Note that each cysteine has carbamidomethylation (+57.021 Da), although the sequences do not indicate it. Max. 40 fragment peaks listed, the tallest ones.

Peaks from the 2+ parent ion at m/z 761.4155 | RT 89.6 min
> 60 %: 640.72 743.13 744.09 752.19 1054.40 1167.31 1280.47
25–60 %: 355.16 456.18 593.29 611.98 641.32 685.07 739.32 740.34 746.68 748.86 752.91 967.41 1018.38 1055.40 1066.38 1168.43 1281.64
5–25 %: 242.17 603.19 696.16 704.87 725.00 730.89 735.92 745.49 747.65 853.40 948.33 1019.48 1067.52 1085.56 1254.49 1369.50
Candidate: LQLLSNLFHGMDK[+6.0201]
Confidence in the match: very strong
Elemental formula: C62[13C]6H110N18O19S | Mass error: +3.1 ppm | Share of listed intensity explained: 56% | Protein: Eukaryotic translation initiation factor 3 subunit M (Eif3m, Q99JX4) | Residues: 103-115 | Residues whose order the peaks leave open: G10-M11
Marked peaks: 456.18 (y4), 593.29 (y5), 740.34 (y6), 853.40 (y7), 967.41 (y8), 1054.40 (y9), 1167.31 (y10), 1280.47 (y11), 640.72 (y11^2), 704.87 (y12^2), 242.17 (b2), 355.16 (b3), 1066.38 (b9), 1254.49 (b11), 1369.50 (b12), 752.19 (prec-H2O^2), 1055.40 (y9 isotope), 1067.52 (b9 isotope), 1168.43 (y10 isotope), 1281.64 (y11 isotope)

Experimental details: Derived from Mus musculus. Recorded for this sample: strain: TtT/GF; material: cultured cells; silac mix: vehicle (light) and SB431542 TGFβ receptor I inhibitor (heavy); fraction: fraction 15. Proteolysis was carried out with trypsin. Mass spectrometer: LTQ Orbitrap. Expect fragment mass errors of up to 0.5 m/z.